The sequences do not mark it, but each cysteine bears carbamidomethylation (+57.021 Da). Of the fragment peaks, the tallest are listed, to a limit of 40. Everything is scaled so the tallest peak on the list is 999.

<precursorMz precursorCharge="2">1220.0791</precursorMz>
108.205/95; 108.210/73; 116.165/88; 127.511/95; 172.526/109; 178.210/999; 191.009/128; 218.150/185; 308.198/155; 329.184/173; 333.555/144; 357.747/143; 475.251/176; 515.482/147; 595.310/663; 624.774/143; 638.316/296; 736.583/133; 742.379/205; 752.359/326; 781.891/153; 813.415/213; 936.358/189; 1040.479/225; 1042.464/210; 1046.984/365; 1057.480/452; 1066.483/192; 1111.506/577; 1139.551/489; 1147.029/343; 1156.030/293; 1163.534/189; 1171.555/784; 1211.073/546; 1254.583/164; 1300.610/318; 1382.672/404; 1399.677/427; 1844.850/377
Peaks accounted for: 218.15 (y2) | 475.25 (y4) | 638.32 (y5) | 752.36 (y6) | 1040.48 (y8) | 1139.55 (y9) | 1254.58 (y10) | 1382.67 (y11) | 1844.85 (y15) | 1066.48 (y18^2) | 1171.56 (y20^2) | 308.20 (b3) | 595.31 (b6) | 742.38 (b7) | 813.42 (b8) | 1057.48 (b10) | 1300.61 (b12) | 1399.68 (b13) | 1046.98 (b18^2) | 1111.51 (b19^2) | 1147.03 (b20^2) | 329.18 (y3-H2O) | 1211.07 (prec-H2O^2)
Candidate peptides:
- PPLTADFAEDKDVCKNYQEAK - almost certain, 99%
Elemental formula: C106H163N27O37S
Bond coverage: 15 of 20

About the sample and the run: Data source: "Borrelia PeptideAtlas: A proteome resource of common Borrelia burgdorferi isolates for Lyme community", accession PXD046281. Species of origin: Borreliella burgdorferi. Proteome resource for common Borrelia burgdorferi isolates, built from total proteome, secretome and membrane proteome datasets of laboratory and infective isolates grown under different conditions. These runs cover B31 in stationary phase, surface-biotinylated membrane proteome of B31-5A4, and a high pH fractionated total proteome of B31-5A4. Cultured spirochetes; membrane proteins enriched by surface biotinylation, total proteome fractionated by high pH reversed-phase chromatography; tryptic digests analysed by LC-MS/MS (Q Exactive and other instruments). The sample: run type: fraction series; strain: B31-5A4; extract: total proteome, high pH reversed-phase fractionation; fraction: fraction 13.